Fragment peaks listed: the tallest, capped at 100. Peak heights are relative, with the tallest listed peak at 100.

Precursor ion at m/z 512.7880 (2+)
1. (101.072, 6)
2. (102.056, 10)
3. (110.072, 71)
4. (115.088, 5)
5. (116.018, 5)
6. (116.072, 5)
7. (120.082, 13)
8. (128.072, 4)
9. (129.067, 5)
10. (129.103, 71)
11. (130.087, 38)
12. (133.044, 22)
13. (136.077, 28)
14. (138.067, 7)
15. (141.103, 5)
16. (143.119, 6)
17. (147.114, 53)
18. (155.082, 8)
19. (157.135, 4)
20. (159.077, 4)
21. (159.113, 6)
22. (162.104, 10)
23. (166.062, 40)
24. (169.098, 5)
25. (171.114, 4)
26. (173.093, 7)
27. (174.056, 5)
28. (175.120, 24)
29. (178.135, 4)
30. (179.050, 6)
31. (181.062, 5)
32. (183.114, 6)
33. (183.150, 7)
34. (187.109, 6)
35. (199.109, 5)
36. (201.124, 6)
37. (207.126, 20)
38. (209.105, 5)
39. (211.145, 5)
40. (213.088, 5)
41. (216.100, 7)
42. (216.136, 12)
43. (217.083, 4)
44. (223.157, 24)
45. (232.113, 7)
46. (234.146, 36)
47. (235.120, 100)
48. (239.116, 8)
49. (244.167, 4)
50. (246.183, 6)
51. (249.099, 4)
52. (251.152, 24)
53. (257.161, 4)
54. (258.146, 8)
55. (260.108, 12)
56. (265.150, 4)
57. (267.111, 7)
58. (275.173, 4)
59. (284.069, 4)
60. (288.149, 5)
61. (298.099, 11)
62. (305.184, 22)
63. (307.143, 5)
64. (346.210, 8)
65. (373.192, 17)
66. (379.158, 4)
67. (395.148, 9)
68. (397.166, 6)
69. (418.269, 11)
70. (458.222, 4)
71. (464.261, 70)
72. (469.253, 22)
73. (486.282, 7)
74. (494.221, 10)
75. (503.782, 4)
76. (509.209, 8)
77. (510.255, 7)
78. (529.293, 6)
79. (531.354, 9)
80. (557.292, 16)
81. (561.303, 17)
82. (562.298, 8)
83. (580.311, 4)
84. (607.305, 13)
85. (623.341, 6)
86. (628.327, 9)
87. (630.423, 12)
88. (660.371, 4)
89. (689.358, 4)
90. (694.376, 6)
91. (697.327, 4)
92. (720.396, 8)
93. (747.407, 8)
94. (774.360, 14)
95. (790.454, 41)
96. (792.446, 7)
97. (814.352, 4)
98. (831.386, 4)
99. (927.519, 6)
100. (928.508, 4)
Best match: PHC(cam)VLLASK (prob. 99%)
PTMs: carbamidomethylation on C3
Chemical formula: C45H77N13O12S
Mass error: +7.7 ppm
Intensity explained: 56%
From protein: Peripheral plasma membrane protein CASK (CASK, O14936)
Protein positions: 144-152
Protein's organism: Homo sapiens
What each peak is:
147.11: y1
234.15: y2
305.18: y3
418.27: y4
531.35: y5
630.42: y6
790.45: y7
927.52: y8
464.26: y8^2
235.12: b2
395.15: b3
494.22: b4
607.31: b5
720.40: b6
129.10: y1-H2O
130.09: y1-NH3
216.14: y2-H2O
201.12: y4-NH3^2
207.13: a2
503.78: parent-H2O^2
159.08: internal-AS
232.11: internal-C(cam)V-CO
260.11: internal-C(cam)V
298.10: internal-HC(cam)
373.19: internal-C(cam)VL
397.17: internal-HC(cam)V
510.26: internal-HC(cam)VL
110.07: H immonium
133.04: C(cam) immonium

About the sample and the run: Sample organism: Homo sapiens. Sample conditions: method: Q Exactive, LC-MS/MS. Proteolysis was carried out with trypsin. Precursors were fragmented using HCD.